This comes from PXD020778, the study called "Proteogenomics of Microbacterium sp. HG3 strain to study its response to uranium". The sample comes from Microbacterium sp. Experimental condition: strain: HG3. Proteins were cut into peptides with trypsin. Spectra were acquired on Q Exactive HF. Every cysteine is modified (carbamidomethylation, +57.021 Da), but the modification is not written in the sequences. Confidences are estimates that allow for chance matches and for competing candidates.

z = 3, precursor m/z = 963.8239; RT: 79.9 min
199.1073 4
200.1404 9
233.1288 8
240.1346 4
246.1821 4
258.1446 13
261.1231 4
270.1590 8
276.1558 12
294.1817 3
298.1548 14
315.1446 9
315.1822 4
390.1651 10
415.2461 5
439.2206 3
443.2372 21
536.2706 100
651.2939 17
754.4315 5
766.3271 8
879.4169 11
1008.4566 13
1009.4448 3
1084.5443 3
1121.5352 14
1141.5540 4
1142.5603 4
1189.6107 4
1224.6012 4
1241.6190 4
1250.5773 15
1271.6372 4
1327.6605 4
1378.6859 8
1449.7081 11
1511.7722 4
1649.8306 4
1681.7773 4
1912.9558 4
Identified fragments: int. PT (199.11); int. AK (200.14); int. PY-CO (233.13); y2-H2O (258.14); int. PY (261.12); y2 (276.16); b2-NH3 (298.15); int. WGA (315.14); b2 (315.18); int. PYE (390.17); a4 (415.25); y3 (439.22); b4 (443.24); y4 (536.27); y5 (651.29); b7 (754.43); y6 (766.33); y7 (879.42); y8 (1008.46); b10 (1084.54); y9 (1121.54); b11 (1141.55); b11 iso1 (1142.56); y10 (1250.58); b13 (1327.66); y11 (1378.69); y12 (1449.71); b15 (1511.77); y14 (1649.83)
Best candidate: KWGAPTITNDGVSIAKEIELDDPYEK
Confidence: near certain
Also possible: -
Formula: C129H201N31O44; Mass error: +1.9 ppm; Bond coverage: 18 of 25; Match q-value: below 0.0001; Measured neutral mass: 2888.450 Da; Residues whose order the peaks leave open: K1-W2, G3-A4, P5-I7, T8-D10, E25-K26